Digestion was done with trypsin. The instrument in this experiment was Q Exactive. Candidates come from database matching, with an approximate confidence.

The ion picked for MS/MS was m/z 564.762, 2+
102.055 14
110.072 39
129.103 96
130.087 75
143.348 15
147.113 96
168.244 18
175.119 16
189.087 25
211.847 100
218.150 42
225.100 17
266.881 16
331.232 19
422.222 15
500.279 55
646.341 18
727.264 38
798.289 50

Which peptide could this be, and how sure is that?
DTEHDEALAK
Reliability: 0.99

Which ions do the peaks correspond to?
E immonium: 102.055
H immonium: 110.072
y1-H2O: 129.103
y1-NH3: 130.087
y1: 147.113
a2: 189.087
y2: 218.150
y3: 331.232
y6: 646.341
b7: 798.289

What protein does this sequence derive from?
DNA translocase SftA (sftA, C0SP86), residues 203 to 212.

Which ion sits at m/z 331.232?
The m/z 331.232 peak is y3, meaning the last 3 residues (LAK), charge 1+.